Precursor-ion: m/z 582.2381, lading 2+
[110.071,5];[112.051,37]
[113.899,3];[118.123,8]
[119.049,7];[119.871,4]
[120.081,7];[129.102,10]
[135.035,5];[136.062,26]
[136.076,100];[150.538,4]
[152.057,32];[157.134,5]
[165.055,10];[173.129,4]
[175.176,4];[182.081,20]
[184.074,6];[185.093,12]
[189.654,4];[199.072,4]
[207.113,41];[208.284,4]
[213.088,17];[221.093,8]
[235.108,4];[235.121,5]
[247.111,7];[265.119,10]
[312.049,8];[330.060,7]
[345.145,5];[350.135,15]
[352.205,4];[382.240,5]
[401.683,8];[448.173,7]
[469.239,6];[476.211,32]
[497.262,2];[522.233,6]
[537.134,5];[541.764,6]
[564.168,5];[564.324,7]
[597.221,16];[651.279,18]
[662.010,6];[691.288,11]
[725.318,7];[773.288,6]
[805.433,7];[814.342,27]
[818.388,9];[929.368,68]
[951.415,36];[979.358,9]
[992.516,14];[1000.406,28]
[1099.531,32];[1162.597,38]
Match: YADYEESRM
Assignment confidence: 0.99
Could also be: none in contention
Formula: C49H70N12O19S
Calculated monoisotopic mass: 1162.4601 Da
Backbone bonds with an ion: 5 of 8
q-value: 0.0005
Matched peaks: 136.076: immonium Y, 929.368: y(7), 207.113: a(2), 1000.406: y(8), 814.342: y(6), 651.279: y(5), 350.135: b(3), 522.233: y(4), 235.108: b(2)

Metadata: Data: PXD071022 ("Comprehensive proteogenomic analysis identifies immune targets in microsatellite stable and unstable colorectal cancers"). Organism: Homo sapiens. Conditions of this sample: material: primary tumor tissue (rectum); clinical group: rectum adenocarcinoma; extract: HLA class I peptides (W6/32 immunoprecipitation). Prep note: protease digestion skipped. These spectra were measured on Orbitrap Ascend.